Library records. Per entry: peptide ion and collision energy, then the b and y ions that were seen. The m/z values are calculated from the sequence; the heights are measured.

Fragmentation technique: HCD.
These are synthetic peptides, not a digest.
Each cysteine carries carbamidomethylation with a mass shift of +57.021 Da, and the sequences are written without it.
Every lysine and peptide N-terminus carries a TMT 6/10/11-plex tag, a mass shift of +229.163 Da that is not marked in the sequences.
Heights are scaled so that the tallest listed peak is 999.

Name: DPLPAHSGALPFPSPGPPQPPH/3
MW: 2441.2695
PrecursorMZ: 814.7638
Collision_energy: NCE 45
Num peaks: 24
156.077 569 y1
253.130 440 y2
336.677 40 y6^2+
345.197 749 b1
350.182 809 y3
430.745 320 b6^2+
442.250 230 b2
474.261 250 b7^2+
478.241 50 y4
502.772 330 b8^2+
538.290 250 b9^2+
555.334 909 b3
575.294 40 y5
594.832 60 b10^2+
652.387 130 b4
672.346 250 y6
723.424 999 b5
729.368 40 y7
826.421 120 y8
860.483 40 b6
1004.536 20 b8
1010.505 40 y10
1075.573 50 b9
1188.657 30 b10

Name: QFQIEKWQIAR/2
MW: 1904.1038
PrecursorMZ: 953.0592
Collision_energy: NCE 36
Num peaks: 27
175.119 579 y1
246.156 180 y2
358.229 999 b1
359.240 230 y3
487.299 180 y4
505.297 460 b2
515.822 140 y6^2+
616.874 150 b6^2+
633.356 549 b3
673.378 230 y5
700.914 50 y9^2+
709.913 150 b7^2+
746.440 240 b4
773.943 509 b8^2+
774.448 559 y10^2+
830.485 210 b9^2+
866.003 280 b10^2+
875.482 599 b5
1030.636 470 y6
1159.678 270 y7
1232.740 170 b6
1272.763 270 y8
1400.821 220 y9
1418.820 70 b7
1546.878 80 b8
1547.890 450 y10
1659.962 60 b9

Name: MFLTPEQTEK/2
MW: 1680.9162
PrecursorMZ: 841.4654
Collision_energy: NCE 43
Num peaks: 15
361.211 999 b1
376.276 450 y1
505.318 170 y2
508.279 919 b2
606.366 180 y3
621.363 470 b3
722.411 220 b4
734.425 110 y4
863.467 40 y5
948.506 30 b6
960.520 260 y6
1061.568 40 y7
1076.565 20 b7
1174.652 20 y8
1321.720 10 y9

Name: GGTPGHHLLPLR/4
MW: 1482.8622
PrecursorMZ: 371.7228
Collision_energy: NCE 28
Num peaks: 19
175.119 370 y1
193.132 170 y3^2+
287.192 140 b1
288.203 130 y2
344.213 579 b2
347.210 90 y9^3+
374.745 160 y6^2+
385.256 999 y3
437.230 500 b7^2+
443.275 80 y7^2+
445.261 340 b3
471.785 90 y8^2+
493.772 190 b8^2+
498.340 240 y4
520.312 270 y9^2+
599.335 30 b5
611.424 260 y5
736.394 210 b6
748.483 170 y6

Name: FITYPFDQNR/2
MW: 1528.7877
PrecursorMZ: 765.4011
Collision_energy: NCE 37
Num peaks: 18
175.119 330 y1
289.162 60 y2
340.162 20 y5^2+
377.239 719 b1
417.220 999 y3
490.323 400 b2
532.247 50 y4
591.370 529 b3
679.316 40 y5
754.434 440 b4
776.369 320 y6
851.486 10 b5
939.432 170 y7
998.555 50 b6
1040.480 300 y8
1113.582 190 b7
1153.564 260 y9
1241.640 10 b8

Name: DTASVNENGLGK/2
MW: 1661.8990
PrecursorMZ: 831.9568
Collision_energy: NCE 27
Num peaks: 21
345.197 729 b1
376.276 300 y1
433.297 629 y2
446.245 330 b2
517.282 490 b3
546.381 140 y3
603.403 999 y4
604.314 290 b4
703.382 509 b5
717.446 390 y5
817.425 300 b6
846.488 200 y6
946.468 360 b7
960.531 470 y7
1059.600 90 y8
1060.511 150 b8
1117.532 60 b9
1146.632 220 y9
1217.669 100 y10
1287.638 80 b11
1318.716 190 y11

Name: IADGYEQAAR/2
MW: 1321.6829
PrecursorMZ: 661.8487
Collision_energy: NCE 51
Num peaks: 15
175.119 999 y1
246.156 150 y2
317.193 120 y3
343.254 490 b1
414.291 220 b2
445.252 190 y4
529.318 729 b3
574.294 40 y5
586.340 749 b4
737.358 10 y6
749.403 230 b5
794.379 200 y7
878.446 70 b6
909.406 10 y8
980.443 20 y9